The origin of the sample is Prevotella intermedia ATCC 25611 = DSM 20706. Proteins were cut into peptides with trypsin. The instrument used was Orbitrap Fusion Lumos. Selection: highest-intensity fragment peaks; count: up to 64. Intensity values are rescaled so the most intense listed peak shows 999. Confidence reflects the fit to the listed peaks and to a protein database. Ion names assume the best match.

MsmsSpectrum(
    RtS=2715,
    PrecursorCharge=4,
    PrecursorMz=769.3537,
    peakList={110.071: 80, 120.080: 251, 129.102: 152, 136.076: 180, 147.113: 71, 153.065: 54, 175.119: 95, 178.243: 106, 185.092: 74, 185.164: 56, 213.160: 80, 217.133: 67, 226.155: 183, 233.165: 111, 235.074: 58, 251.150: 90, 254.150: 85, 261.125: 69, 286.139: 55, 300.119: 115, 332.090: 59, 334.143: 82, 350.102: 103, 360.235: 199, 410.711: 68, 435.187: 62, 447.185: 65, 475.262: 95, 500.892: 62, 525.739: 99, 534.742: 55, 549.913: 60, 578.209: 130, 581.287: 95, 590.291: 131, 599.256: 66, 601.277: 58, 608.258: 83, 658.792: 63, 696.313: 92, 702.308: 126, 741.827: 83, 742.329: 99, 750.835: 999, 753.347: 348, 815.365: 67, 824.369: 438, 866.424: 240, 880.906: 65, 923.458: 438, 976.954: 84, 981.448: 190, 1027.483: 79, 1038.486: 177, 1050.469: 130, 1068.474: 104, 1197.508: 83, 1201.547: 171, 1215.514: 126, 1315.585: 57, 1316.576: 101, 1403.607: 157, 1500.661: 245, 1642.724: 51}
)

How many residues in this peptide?
It contains 27 residues.

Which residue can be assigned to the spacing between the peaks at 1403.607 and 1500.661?
Gap: 97.054 | Match: proline (P) | Residue mass: 97.053

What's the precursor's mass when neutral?
It comes to 3073.386 Da, via (m/z − 1.00728) × 4.

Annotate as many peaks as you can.
y1: 175.119
y3: 360.235
y4: 475.262
y5: 590.291
y8: 923.458
y9: 1038.486
y10: 1201.547
y10++: 601.277
y11: 1316.576
y11++: 658.792
y12: 1403.607
y12++: 702.308
y13: 1500.661
y13++: 750.835
y13+++: 500.892
y14++: 824.369
y14+++: 549.913
y15++: 880.906
b2: 251.150
b5: 581.287
b6: 696.313
b8: 866.424
b9: 981.448
b10: 1068.474
b10++: 534.742
b11: 1215.514
b11++: 608.258
y13-H2O++: 741.827
y14-H2O++: 815.365
b10-H2O: 1050.469
b10-H2O++: 525.739
b11-H2O: 1197.508
b11-H2O++: 599.256
int. PS: 185.092
int. VL-CO: 185.164
int. VL: 213.160
int. SM(+15.99): 235.074
int. IDG: 286.139
int. PSD: 300.119
int. DSM(+15.99)-H2O: 332.090
int. SM(+15.99)V: 334.143
int. DSM(+15.99): 350.102
int. FPSD: 447.185
int. PSDYD: 578.209
imm. H: 110.071
imm. F: 120.080
imm. Y: 136.076
y13-H2O++ iso1: 742.329

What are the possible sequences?
LHGC(+57.02)IDGIDSM(+15.99)VLFPSDYDGLYDDKGR
Match confidence: confident, 99%